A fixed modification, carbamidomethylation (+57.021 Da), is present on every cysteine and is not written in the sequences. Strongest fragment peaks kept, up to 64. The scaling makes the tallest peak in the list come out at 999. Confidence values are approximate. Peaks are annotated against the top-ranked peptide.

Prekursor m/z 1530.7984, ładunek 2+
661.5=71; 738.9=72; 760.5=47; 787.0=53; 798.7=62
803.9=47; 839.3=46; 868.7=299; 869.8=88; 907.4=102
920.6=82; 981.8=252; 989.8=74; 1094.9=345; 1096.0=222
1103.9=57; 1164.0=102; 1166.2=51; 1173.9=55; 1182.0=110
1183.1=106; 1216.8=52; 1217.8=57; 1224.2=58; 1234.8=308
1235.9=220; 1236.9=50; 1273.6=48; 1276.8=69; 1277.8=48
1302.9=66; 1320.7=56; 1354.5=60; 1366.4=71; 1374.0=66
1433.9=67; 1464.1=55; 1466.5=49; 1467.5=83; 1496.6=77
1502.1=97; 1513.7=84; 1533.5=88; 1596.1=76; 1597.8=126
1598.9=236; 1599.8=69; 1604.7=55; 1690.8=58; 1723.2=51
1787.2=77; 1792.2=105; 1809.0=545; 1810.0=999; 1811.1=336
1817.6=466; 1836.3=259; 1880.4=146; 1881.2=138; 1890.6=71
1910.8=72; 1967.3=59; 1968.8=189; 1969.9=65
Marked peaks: nothing assigned
Interpretation: not identified
Measured neutral mass: 3059.582 Da

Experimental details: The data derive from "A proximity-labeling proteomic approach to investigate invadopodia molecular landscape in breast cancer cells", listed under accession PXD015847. Material from Homo sapiens was analysed. Conditions of this sample: strain: MDA-MB-231; material: cells; extract: avidin pulldown of biotinylated proteins. Proteolysis: trypsin. Instrument | LTQ Orbitrap Velos. MS2 resolution: low (0.5 m/z tolerance).